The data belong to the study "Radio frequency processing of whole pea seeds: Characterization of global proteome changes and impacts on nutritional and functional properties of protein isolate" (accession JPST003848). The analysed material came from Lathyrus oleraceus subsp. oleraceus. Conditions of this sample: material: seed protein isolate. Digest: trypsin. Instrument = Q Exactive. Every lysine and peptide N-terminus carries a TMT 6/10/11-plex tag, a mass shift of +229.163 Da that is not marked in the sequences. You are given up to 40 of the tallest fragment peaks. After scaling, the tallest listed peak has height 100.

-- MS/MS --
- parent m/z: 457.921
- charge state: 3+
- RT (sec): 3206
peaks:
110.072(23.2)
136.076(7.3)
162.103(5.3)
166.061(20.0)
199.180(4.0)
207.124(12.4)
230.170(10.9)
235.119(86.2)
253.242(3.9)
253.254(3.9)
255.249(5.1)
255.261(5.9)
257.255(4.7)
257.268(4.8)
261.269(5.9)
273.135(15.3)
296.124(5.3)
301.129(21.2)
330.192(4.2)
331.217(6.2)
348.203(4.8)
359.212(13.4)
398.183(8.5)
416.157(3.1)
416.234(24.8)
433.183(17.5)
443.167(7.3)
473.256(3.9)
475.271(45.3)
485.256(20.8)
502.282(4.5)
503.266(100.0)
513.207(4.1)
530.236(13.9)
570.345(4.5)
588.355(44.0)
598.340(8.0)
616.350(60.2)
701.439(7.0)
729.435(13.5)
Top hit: EGSLLLPHYN (50%); EGSILLPHYN (50%)
The I/L forms fit the peaks equally well.
Fragment assignments (first sequence): y2 296.12, y3 433.18, y4 530.24, b1 359.21, b2 416.23, b3 503.27, b4 616.35, b5 729.44, y3-NH3 416.16, y4-NH3 513.21, b3-H2O 485.26, b4-H2O 598.34, a1 331.22, a3 475.27, a4 588.36, a5 701.44, internal-PH-CO 207.12, internal-PH 235.12, internal-HY-CO 273.14, internal-HY 301.13, internal-LPH 348.20, internal-PHY 398.18, imm(H) 110.07, imm(Y) 136.08, intact tag 230.17